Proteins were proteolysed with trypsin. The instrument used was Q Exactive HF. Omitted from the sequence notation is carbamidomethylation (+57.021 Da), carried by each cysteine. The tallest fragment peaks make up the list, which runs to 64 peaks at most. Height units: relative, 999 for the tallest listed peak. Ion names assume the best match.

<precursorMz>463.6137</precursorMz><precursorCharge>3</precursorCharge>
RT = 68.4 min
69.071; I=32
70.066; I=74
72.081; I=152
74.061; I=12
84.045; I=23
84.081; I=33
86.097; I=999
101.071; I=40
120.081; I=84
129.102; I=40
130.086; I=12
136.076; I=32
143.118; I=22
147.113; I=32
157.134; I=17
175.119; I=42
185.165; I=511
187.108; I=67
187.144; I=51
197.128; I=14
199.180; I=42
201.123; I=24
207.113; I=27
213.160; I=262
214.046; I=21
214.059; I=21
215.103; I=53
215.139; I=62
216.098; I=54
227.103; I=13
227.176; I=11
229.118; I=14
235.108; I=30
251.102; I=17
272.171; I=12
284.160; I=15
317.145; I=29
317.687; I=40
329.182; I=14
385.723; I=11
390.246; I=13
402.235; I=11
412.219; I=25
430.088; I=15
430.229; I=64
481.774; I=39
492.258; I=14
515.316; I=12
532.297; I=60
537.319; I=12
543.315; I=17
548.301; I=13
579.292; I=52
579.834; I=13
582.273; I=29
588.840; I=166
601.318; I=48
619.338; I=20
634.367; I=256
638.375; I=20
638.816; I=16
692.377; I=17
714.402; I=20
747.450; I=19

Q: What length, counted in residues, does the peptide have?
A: Residues: 12.

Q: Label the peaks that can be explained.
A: P immonium at 70.07; V immonium at 72.08; T immonium at 74.06; Q-NH3 immonium at 84.05; K-NH3 immonium at 84.08; L/I immonium at 86.10; Q immonium at 101.07; F immonium at 120.08; y1 at 175.12; a2 at 185.17; internal LT-CO at 187.14; internal LT-H2O at 197.13; internal FS-CO at 207.11; b2 at 213.16; internal LT at 215.14; internal SQ at 216.10; internal FS at 235.11; internal TSQ at 317.15; y5^2+ at 317.69; internal SQI at 329.18; y3 at 390.25; internal LTSQ at 430.23; y8^2+ at 481.77; y9^2+ at 532.30; y4 at 537.32; y10-H2O^2+ at 579.83; y10^2+ at 588.84; y5 at 634.37; y11^2+ at 638.38; y6 at 747.45

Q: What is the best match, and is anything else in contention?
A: IVLTSQIPFSKR
Chance of being right: 99%

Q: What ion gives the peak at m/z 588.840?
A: m/z 588.840 corresponds to y10^2+, i.e. the last 10 residues (LTSQIPFSKR), charge 2+.